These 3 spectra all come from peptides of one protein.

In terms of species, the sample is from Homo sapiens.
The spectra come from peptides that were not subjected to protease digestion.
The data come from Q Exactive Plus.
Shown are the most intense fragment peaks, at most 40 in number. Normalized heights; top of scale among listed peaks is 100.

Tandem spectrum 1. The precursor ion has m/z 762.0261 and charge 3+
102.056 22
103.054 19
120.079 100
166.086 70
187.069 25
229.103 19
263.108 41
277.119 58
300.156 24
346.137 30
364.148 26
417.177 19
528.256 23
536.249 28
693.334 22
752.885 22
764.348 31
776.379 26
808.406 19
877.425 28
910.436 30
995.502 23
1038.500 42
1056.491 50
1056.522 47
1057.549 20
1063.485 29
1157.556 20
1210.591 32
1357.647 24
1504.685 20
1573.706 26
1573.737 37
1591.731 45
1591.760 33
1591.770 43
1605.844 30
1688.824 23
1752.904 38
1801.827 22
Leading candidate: FDTASTGKTFPGFFSPMLGEF (prob. 99%)
Peak assignments: 166.086 y1 | 693.334 y6 | 263.108 b2 | 364.148 b3 | 1056.491 b10 | 1210.591 b12 | 1357.647 b13 | 1504.685 b14 | 1591.731 b15 | 1688.824 b16 | 910.436 b17++ | 277.119 y2-H2O | 346.137 b3-H2O | 417.177 b4-H2O | 1038.500 b10-H2O | 1573.737 b15-H2O | 1801.827 b17-H2O | 229.103 internal PM | 300.156 internal LGE | 536.249 internal PGFFS | 102.056 immonium E | 120.079 immonium F

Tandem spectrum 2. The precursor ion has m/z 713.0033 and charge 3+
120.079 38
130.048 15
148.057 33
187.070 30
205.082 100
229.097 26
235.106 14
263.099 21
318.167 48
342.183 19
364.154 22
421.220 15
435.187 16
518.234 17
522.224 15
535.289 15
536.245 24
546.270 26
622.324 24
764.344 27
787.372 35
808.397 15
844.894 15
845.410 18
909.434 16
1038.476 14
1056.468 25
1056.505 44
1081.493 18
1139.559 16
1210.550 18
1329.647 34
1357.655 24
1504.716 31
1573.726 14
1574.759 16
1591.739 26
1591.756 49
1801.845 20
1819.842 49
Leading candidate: FDTASTGKTFPGFFSPMLGE (prob. 99%)
Peak assignments: 205.082 y2 | 318.167 y3 | 1081.493 y10 | 263.099 b2 | 364.154 b3 | 435.187 b4 | 522.224 b5 | 808.397 b8 | 909.434 b9 | 1056.505 b10 | 1210.550 b12 | 1357.655 b13 | 1504.716 b14 | 1591.739 b15 | 844.894 b16++ | 1819.842 b17 | 130.048 y1-H2O | 187.070 y2-H2O | 1038.476 b10-H2O | 1573.726 b15-H2O | 787.372 b15-H2O++ | 1801.845 b17-H2O | 235.106 a2 | 1329.647 a13 | 342.183 internal PML | 120.079 immonium F

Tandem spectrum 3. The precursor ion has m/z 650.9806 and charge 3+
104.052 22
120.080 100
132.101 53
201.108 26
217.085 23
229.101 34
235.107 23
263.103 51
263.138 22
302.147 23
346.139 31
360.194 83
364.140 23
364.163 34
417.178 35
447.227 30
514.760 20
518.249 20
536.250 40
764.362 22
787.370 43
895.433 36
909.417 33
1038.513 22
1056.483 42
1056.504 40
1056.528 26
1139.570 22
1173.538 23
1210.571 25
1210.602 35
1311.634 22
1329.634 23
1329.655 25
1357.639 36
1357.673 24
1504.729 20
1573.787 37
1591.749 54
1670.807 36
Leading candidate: FDTASTGKTFPGFFSPML (prob. 99%)
Peak assignments: 132.101 y1 | 263.138 y2 | 360.194 y3 | 447.227 y4 | 895.433 y8 | 263.103 b2 | 909.417 b9 | 1056.504 b10 | 1210.571 b12 | 1357.639 b13 | 1504.729 b14 | 1591.749 b15 | 1311.634 y12-NH3 | 346.139 b3-H2O | 417.178 b4-H2O | 787.370 b15-H2O++ | 1670.807 b16-H2O | 235.107 a2 | 229.101 internal PM | 302.147 internal FPG | 536.250 internal PGFFS | 104.052 immonium M | 120.080 immonium F

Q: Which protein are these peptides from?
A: Fibrinogen alpha chain (FGA, P02671).

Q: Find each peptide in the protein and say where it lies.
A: FDTASTGKTFPGFFSPML (520-537), FDTASTGKTFPGFFSPMLGE (520-539), FDTASTGKTFPGFFSPMLGEF (520-540).

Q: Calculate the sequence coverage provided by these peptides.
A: 21 of 866 residues (2%).